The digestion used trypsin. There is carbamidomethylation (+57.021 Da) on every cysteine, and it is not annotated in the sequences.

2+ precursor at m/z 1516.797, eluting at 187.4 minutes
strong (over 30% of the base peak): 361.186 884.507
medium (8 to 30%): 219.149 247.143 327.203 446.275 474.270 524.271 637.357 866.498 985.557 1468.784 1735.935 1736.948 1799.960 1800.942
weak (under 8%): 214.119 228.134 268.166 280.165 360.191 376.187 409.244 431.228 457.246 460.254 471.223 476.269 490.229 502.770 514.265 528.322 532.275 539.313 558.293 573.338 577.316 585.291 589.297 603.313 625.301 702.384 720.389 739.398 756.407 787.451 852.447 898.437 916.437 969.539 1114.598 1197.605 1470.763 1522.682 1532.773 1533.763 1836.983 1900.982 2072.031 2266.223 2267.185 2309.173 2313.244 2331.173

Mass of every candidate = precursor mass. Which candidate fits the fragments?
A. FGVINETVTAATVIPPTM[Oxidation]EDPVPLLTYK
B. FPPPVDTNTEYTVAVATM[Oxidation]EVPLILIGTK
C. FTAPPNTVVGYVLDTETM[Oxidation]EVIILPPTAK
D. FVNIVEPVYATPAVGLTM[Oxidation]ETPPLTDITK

D, peptide FVNIVEPVYATPAVGLTM[Oxidation]ETPPLTDITK.

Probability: 98%
Peak identities:
214.12  internal-VN
219.15  a2+
228.13  internal-NI
247.14  b2+
268.17  internal-PAV
327.20  internal-VNI
360.19  internal-PVY
361.19  b3+
409.24  internal-TPPL
431.23  internal-PVYA
446.28  a4+
457.25  b4-NH3+
474.27  b4+
476.27  y4+
524.27  internal-PPLTD
532.28  internal-PVYAT
539.31  internal-PAVGLT
573.34  b5+
577.32  y5+
637.36  internal-PPLTDI
702.38  b6+
787.45  y7+
866.50  y8-H2O+
884.51  y8+
985.56  y9+
1114.60  y10+
1468.78  y14-CH4SO+
1532.77  y14+
1533.76  y14+ isotope
1735.94  y17-CH4SO+
1736.95  y17-CH4SO+ isotope
1799.96  y17+
1836.98  y18-CH4SO+
1900.98  y18+